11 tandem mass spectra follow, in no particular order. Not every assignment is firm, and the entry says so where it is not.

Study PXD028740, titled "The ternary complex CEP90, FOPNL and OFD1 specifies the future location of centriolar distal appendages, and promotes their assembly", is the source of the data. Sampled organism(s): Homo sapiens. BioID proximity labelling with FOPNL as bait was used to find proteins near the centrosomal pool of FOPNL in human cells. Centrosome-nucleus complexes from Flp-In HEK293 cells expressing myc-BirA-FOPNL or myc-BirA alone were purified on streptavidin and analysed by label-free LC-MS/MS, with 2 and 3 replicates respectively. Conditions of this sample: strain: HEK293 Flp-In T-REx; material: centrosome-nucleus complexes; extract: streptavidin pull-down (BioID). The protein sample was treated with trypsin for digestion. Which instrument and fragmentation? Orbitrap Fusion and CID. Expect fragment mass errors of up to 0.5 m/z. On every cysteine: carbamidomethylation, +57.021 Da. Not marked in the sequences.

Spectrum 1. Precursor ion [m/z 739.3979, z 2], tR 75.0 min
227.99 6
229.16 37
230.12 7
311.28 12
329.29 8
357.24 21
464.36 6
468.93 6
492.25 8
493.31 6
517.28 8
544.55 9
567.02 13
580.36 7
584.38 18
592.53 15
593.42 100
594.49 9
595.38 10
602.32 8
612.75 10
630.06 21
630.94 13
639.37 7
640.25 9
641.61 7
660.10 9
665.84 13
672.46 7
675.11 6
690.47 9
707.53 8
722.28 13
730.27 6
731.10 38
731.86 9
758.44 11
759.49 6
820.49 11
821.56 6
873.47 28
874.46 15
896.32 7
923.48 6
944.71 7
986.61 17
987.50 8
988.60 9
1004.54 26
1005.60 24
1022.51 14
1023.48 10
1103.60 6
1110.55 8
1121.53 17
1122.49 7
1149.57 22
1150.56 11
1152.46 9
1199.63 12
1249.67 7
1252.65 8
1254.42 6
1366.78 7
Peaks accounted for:
y2+	229.16
y3+	357.24
y5+	584.38
y7+	758.44
y8+	873.47
y9+	986.61
y10+	1149.57
y11++	639.37
b3+	329.29
b4+	492.25
b9+	1022.51
b10+	1121.53
b11+	1249.67
b3-H2O+	311.28
b9-H2O+	1004.54
b10-H2O+	1103.60
a4+	464.36
y7+ 13C	759.49
y8+ 13C	874.46
y9+ 13C	987.50
b9+ 13C	1023.48
b10+ 13C	1122.49
y10+ 13C	1150.56
Call: LSQYLDSSQVKPL, almost certain
PTMs: none
Formula: C66H108N16O22
Protein match: Stalled ribosome sensor GCN1 (GCN1, Q92616)
Taxon: Homo sapiens
Termini: one end was not made by the enzyme
Order not fixed by the main ion series: L1-S2, P12-L13

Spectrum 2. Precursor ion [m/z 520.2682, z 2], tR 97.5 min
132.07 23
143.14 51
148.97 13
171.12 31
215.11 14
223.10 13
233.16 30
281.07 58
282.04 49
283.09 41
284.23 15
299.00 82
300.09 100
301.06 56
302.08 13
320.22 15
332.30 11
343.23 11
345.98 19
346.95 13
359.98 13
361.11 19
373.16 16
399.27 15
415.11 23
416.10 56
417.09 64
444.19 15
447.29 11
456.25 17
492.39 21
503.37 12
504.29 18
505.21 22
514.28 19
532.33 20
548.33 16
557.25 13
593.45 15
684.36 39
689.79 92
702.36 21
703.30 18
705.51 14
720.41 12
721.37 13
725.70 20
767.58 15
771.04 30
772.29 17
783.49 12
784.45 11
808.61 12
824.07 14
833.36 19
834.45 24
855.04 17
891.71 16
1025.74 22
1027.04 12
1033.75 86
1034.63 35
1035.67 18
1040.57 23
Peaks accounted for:
y1+	132.07
y2+	233.16
y3+	320.22
y5+	492.39
y6+	593.45
b2+	171.12
b3+	300.09
b4+	447.29
b5+	548.33
b7+	720.41
y2-H2O+	215.11
b7-H2O+	702.36
a2+	143.14
Call: GIEFTTASTL, almost certain
PTMs: none
Formula: C46H74N10O17
Protein match: Protein SON (SON, P18583)
Taxon: Homo sapiens
Termini: one end was not made by the enzyme
Order not fixed by the main ion series: G1-I2, T6-A7

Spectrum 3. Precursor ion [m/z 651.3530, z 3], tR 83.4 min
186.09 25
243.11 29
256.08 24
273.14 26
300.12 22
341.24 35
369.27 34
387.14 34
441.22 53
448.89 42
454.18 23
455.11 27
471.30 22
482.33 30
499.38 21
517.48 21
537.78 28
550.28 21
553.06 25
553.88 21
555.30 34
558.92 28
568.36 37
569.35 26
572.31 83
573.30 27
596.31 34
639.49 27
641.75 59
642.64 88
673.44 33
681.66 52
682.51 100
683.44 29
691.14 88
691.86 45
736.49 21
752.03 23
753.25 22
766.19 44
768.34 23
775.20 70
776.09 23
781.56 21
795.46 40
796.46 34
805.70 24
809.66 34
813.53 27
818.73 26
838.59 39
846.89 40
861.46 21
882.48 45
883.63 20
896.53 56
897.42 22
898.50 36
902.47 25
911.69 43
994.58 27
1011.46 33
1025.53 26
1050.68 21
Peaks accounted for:
y6+	572.31
y7+	673.44
y11+	1011.46
b2+	186.09
b3+	273.14
b5+	499.38
b8+	813.53
b14++	691.14
b16++	775.20
b17++	818.73
b18++	846.89
y2-NH3+	243.11
y3-NH3+	300.12
b3-NH3+	256.08
b8-H2O+	795.46
b9++ or a5+	471.30
y6+ 13C	573.30
Call: QGSLINSLKPSGPTPASGQL, almost certain
PTMs: none
Formula: C84H142N24O29
Protein match: Nuclear pore complex protein Nup214 (NUP214, P35658)
Taxon: Homo sapiens
Termini: one end was not made by the enzyme
Order not fixed by the main ion series: Q1-G2, N6-L8, P10-P13, P15-A16, Q19-L20

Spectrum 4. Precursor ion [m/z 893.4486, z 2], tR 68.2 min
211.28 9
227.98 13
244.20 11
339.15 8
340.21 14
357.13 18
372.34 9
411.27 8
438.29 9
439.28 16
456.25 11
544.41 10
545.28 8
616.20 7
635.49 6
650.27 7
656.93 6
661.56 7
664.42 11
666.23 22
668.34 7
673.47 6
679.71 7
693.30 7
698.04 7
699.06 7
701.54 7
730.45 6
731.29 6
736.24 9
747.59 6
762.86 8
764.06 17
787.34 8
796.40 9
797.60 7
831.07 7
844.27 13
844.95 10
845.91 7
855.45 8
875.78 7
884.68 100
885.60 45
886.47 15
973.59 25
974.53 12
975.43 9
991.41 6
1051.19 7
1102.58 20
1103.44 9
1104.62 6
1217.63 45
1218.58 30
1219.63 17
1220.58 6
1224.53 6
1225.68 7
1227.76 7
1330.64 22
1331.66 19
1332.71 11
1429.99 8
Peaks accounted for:
y2+	244.20
y3+	372.34
y5+	544.41
y8+	886.47
y9+	973.59
y10+	1102.58
y11+	1217.63
y12+	1330.64
b3+	357.13
b4+	456.25
y12-H2O++	656.93
b3-H2O+	339.15
b3-NH3+	340.21
b4-H2O+	438.29
b4-NH3+	439.28
b7-NH3+	796.40
b11-H2O+	1224.53
b11-NH3+	1225.68
b6-H2O+ or y12++	666.23
precursor-H2O++	884.68
y9+ 13C	974.53
y10+ 13C	1103.44
y11+ 13C	1218.58
y12+ 13C	1331.66
Call: QVEVLDESDNITAQPK, almost certain
PTMs: none
Formula: C75H124N20O30
Protein match: Structural maintenance of chromosomes flexible hinge domain-containing protein 1 (SMCHD1, A6NHR9)
Taxon: Homo sapiens
Termini: one end was not made by the enzyme
Order not fixed by the main ion series: Q1-E3, D9-I11, T12-A13, P15-K16

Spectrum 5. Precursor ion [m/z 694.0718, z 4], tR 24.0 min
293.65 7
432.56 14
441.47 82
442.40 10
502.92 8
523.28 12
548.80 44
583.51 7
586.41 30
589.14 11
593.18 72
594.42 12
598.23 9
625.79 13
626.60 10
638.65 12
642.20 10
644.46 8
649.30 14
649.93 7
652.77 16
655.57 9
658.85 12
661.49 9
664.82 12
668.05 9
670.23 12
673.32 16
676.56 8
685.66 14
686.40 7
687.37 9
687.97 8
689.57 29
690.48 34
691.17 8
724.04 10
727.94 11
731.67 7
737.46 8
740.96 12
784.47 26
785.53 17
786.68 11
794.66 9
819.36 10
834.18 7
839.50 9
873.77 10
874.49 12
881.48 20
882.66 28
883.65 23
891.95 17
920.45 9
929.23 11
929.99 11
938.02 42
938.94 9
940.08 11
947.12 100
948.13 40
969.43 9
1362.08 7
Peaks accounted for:
y5+	586.41
y5++	293.65
y6+	687.37
y7+	784.47
y8+	881.48
y8++	441.47
y10++	548.80
b9++	502.92
b15++	839.50
b17++	947.12
y20-H2O+++	737.46
b12-H2O++	644.46
b17-H2O++	938.02
y7+ 13C	785.53
Call: AHSHLAEEEGEDKEDSQPPTPVSQR, highly likely
PTMs: none
Formula: C114H177N35O46
Protein match: Zinc finger protein ubi-d4 (DPF2, Q92785)
Taxon: Homo sapiens
Termini: one end was not made by the enzyme
Order not fixed by the main ion series: A1-E9, G10-D15, S16-Q17, P21-R25

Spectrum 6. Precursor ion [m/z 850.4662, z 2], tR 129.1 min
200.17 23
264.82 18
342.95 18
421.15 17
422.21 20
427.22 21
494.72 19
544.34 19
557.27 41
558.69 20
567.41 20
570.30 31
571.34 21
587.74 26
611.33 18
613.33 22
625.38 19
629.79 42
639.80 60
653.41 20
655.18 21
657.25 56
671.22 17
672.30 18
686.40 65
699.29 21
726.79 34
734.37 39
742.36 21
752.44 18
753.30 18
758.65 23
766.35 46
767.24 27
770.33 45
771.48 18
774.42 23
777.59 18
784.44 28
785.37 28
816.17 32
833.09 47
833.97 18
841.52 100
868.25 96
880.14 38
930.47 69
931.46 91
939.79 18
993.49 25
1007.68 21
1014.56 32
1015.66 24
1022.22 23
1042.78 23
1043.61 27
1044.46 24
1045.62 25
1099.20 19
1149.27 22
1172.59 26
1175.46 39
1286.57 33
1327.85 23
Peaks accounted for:
y6+	686.40
y8+	930.47
y9+	1043.61
b2+	200.17
b6+	544.34
b7+	657.25
b8+	770.33
b10+	1014.56
b8-H2O+	752.44
precursor-H2O++	841.52
b8+ 13C	771.48
b10+ 13C	1015.66
Call: AQVTSGLLPFPEVTLQ, highly likely
PTMs: none
Formula: C78H126N18O24
Protein match: Protein ELYS (AHCTF1, Q8WYP5)
Taxon: Homo sapiens
Termini: one end was not made by the enzyme
Order not fixed by the main ion series: A1-Q2, V3-G6, P9-F10, P11-Q16

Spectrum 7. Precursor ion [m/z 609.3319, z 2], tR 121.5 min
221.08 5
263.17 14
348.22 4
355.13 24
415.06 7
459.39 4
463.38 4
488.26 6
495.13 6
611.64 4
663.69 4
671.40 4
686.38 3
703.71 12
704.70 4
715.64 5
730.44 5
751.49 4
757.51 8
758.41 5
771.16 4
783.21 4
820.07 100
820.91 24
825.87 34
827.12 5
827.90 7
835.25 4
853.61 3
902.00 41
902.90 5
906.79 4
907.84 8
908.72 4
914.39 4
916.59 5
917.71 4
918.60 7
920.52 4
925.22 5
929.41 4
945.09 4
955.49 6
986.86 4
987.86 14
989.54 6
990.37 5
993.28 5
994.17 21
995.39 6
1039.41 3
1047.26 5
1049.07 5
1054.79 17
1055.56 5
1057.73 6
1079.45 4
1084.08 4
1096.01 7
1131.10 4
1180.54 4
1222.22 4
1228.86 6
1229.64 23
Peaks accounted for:
y2+	263.17
y4+	488.26
y7+	757.51
b3+	348.22
b7+	730.44
b9+	955.49
y7+ 13C	758.41
Call: LAYLPTAPQPF, about even

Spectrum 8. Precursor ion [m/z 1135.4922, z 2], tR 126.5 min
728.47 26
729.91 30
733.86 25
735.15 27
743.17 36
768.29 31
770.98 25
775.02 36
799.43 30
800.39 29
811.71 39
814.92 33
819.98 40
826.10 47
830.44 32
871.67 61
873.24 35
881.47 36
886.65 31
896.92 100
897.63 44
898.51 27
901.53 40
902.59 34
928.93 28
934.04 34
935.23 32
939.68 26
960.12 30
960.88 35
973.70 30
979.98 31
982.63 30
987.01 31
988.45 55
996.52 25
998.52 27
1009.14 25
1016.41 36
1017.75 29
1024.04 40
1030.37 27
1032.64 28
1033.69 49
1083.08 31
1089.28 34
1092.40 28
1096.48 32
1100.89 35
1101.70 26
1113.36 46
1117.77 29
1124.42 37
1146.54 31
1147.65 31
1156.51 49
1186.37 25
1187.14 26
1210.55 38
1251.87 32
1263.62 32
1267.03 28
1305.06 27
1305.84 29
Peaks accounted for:
y7+	768.29
y8+	881.47
y11+	1124.42
b9+	1033.69
b10+	1146.54
Call: LLEDGEDFNLGDALDSSNSMQ, about even

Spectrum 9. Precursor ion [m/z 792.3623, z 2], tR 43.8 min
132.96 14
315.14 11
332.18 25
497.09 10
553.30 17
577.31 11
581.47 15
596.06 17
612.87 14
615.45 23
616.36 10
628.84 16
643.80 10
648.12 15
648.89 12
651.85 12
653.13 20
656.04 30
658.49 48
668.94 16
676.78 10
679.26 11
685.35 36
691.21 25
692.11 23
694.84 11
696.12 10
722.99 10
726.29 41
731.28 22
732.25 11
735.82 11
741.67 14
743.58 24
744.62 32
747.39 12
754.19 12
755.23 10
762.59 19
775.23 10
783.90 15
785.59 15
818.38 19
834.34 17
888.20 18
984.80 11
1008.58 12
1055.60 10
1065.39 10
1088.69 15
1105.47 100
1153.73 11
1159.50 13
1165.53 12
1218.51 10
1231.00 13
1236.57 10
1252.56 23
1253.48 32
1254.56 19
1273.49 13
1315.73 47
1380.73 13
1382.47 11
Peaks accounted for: no ion series assigned
Call: not identified

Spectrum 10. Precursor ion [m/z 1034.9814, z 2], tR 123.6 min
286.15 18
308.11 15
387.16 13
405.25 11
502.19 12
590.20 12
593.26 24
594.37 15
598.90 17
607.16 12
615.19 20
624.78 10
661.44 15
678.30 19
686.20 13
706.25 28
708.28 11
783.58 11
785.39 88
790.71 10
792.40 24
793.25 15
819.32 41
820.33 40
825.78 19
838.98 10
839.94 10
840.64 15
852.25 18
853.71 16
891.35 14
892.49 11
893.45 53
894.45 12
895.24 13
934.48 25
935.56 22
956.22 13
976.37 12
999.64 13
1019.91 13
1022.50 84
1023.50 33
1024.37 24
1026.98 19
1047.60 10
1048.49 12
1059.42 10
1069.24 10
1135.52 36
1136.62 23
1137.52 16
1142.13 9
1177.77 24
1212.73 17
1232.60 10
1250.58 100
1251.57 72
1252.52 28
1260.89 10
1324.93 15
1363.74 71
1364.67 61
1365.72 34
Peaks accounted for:
y3+	405.25
y5+	678.30
y6+	792.40
y7+	893.45
y8+	1022.50
y9+	1135.52
y10+	1250.58
y11+	1363.74
y16++	999.64
b3+	286.15
b5+	593.26
b6+	706.25
b8+	934.48
b9+	1047.60
y3-H2O+	387.16
y10-H2O+	1232.60
b7+ or y13++	819.32
y6+ 13C	793.25
y7+ 13C	894.45
y8+ 13C	1023.50
y9+ 13C	1136.62
y10+ 13C	1251.57
y11+ 13C	1364.67
Call: ADVFCILDIETNCLEEK, almost certain
PTMs: only the fixed ones
Formula: C88H141N21O32S2
Protein match: THO complex subunit 2 (THOC2, Q8NI27)
Taxon: Homo sapiens
Termini: one end was not made by the enzyme
Order not fixed by the main ion series: D2-V3, F4-C5, C13-L14, E15-K17

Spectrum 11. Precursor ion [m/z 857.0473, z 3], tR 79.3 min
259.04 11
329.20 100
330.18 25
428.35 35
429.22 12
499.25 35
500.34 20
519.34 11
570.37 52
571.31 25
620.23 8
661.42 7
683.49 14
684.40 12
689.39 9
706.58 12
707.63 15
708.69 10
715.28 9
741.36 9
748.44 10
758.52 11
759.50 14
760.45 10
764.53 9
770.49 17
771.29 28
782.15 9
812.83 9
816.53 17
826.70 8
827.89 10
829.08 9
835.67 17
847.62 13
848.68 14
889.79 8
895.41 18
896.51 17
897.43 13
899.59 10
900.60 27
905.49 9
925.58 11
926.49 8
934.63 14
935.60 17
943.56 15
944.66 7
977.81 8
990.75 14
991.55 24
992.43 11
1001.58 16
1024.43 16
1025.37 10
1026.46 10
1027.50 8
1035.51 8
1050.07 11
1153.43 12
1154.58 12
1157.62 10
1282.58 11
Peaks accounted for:
y3+	329.20
y4+	428.35
y5+	499.25
y6+	570.37
y7+	683.49
y8+	770.49
y9+	899.59
y11+	1157.62
y21++	1154.58
b4+	519.34
b5+	620.23
b8+	895.41
b9+	1024.43
b10+	1153.43
b11+	1282.58
b12++	706.58
b14++	835.67
b16++	943.56
b18++	1035.51
b18-H2O++	1026.46
y4+ 13C	429.22
y6+ 13C	571.31
b9+ 13C	1025.37
Call: IM[+15.9949]EETSGMEEEEEEESIAAVPGR isolated at M+1, highly likely
PTMs: oxidation on M2
Formula: C103H166N26O46S2
Protein match: Bromodomain adjacent to zinc finger domain protein 2A (BAZ2A, Q9UIF9)
Taxon: Homo sapiens
Order not fixed by the main ion series: I1-M2, S6-M8, P21-R23